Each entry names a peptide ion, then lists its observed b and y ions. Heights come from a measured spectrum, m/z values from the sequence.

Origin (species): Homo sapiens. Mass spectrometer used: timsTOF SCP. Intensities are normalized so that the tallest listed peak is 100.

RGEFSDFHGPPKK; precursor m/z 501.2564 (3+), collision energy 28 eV
275.208 <54> <y2>,
332.200 <59> <y6++>,
343.172 <25> <b3>,
405.735 <72> <y7++>,
469.313 <44> <y4>,
488.717 <61> <b8++>,
490.241 <25> <b4>,
517.228 <100> <b9++>,
526.335 <60> <y5>,
565.754 <57> <b10++>,
577.273 <45> <b5>,
663.394 <41> <y6>,
678.328 <53> <b12++>,
692.300 <43> <b6>,
839.368 <51> <b7>,
1033.449 <31> <b9>

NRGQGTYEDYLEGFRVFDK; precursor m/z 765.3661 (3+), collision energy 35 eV
434.737 <53> <y7++>,
456.231 <57> <b4>,
499.259 <100> <y8++>,
592.752 <78> <b10++>,
614.300 <92> <b6>,
811.446 <77> <y6>,
868.468 <54> <y7>,
906.406 <64> <b8>,
997.510 <33> <y8>,
1021.433 <44> <b9>,
1110.594 <47> <y9>,
1184.497 <42> <b10>

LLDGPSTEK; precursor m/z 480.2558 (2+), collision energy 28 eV
276.155 <21> <y2>,
342.202 <16> <b3>,
377.203 <20> <y3>,
399.224 <17> <b4>,
464.235 <15> <y4>,
561.288 <35> <y5>,
583.309 <15> <b6>,
618.309 <67> <y6>,
733.336 <100> <y7>,
813.399 <5> <b8>,
846.420 <46> <y8>

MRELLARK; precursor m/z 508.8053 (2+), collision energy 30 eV
288.149 <57> <b2>,
374.251 <55> <y3>,
417.191 <61> <b3>,
487.335 <67> <y4>,
530.276 <100> <b4>,
600.419 <67> <y5>,
643.360 <70> <b5>,
714.397 <6> <b6>,
729.462 <57> <y6>,
885.563 <24> <y7>

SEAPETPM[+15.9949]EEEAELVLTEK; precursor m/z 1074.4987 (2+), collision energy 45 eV
288.119 <100> <b3>,
377.203 <75> <y3>,
490.287 <86> <y4>,
514.214 <82> <b5>,
589.356 <42> <y5>,
615.262 <85> <b6>,
702.440 <69> <y6>,
902.519 <89> <y8>

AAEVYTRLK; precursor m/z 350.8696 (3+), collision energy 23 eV
390.242 <75> <y6++>,
416.298 <46> <y3>,
454.764 <75> <y7++>,
517.346 <100> <y4>,
680.409 <45> <y5>,
779.477 <17> <y6>

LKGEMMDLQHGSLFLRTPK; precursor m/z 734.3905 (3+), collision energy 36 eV
242.186 <71> <b2>,
345.213 <55> <y3>,
428.250 <52> <b4>,
501.314 <28> <y4>,
509.806 <72> <y9++>,
559.291 <57> <b5>,
578.335 <87> <y10++>,
592.284 <58> <b10++>,
614.398 <41> <y5>,
620.794 <89> <b11++>,
698.907 <63> <y12++>,
756.420 <67> <y13++>,
761.467 <18> <y6>,
794.387 <37> <b14++>,
805.358 <32> <b7>,
821.940 <100> <y14++>,
850.929 <39> <b15++>,
874.551 <72> <y7>,
887.461 <60> <y15++>,
951.982 <71> <y16++>,
961.583 <58> <y8>,
980.493 <74> <y17++>,
1018.604 <31> <y9>,
1044.540 <17> <y18++>

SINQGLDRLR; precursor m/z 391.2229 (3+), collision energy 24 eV
288.203 <54> <y2>,
315.166 <38> <b3>,
365.222 <59> <y6++>,
429.251 <52> <y7++>,
444.304 <16> <y3>,
486.273 <100> <y8++>,
542.815 <51> <y9++>,
729.437 <34> <y6>

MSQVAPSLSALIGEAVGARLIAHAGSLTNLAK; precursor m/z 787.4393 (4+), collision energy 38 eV
331.234 <52> <y3>,
347.138 <59> <b3>,
446.207 <62> <b4>,
506.283 <100> <y10++>,
517.244 <39> <b5>,
796.965 <57> <y16++>,
803.462 <32> <y8>,
814.413 <25> <b8>,
846.499 <47> <y17++>,
874.499 <47> <y9>,
975.050 <41> <y20++>,
976.535 <64> <b20++>,
1011.558 <27> <y10>,
1031.592 <31> <y21++>,
1088.134 <70> <y22++>,
1123.653 <47> <y23++>,
1223.711 <72> <y25++>

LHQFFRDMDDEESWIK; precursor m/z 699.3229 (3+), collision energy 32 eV
251.150 <96> <b2>,
260.197 <94> <y2>,
379.209 <58> <b3>,
472.741 <100> <b7++>,
533.308 <47> <y4>,
595.774 <87> <b9++>,
662.351 <44> <y5>,
785.846 <82> <y12++>,
791.393 <87> <y6>,
859.380 <35> <y13++>,
923.409 <27> <y14++>

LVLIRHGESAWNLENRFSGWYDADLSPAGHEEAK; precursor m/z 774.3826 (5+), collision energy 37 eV
326.244 <44> <b3>,
419.706 <28> <y8++>,
463.222 <96> <y9++>,
476.235 <69> <y4>,
503.296 <100> <b9++>,
577.278 <83> <y11++>,
595.429 <26> <b5>,
612.796 <77> <y12++>,
613.294 <18> <y5>,
670.310 <79> <y13++>,
838.405 <47> <y8>,
925.437 <30> <y9>,
945.011 <90> <b16++>,
1018.545 <47> <b17++>,
1076.621 <40> <b10>

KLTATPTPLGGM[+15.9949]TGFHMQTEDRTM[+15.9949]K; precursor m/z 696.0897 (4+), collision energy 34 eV
357.213 <59> <b7++>,
398.187 <51> <y6++>,
405.740 <64> <b8++>,
414.271 <24> <b4>,
462.282 <66> <b9++>,
490.792 <5> <b10++>,
515.319 <55> <b5>,
519.303 <16> <b11++>,
551.297 <50> <y4>,
612.372 <65> <b6>,
643.345 <43> <b13++>,
666.324 <22> <y5>,
713.419 <89> <b7>,
720.324 <29> <y11++>,
748.835 <78> <y12++>,
799.359 <40> <y13++>,
872.876 <33> <y14++>,
896.414 <17> <y7>,
901.387 <37> <y15++>,
923.556 <17> <b9>,
929.898 <100> <y16++>,
980.578 <32> <b10>,
986.440 <64> <y17++>,
1034.966 <46> <y18++>

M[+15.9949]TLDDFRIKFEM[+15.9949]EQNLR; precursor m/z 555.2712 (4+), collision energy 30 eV
288.203 <18> <y2>,
362.174 <100> <b3>,
402.246 <25> <y3>,
477.201 <50> <b4>,
530.305 <85> <y4>,
592.228 <15> <b5>,
605.798 <47> <y9++>,
642.326 <36> <b10++>,
659.347 <43> <y5>,
662.340 <55> <y10++>,
806.383 <51> <y6>,
871.438 <46> <y13++>,
928.952 <39> <y14++>,
935.425 <51> <y7>,
1082.494 <30> <y8>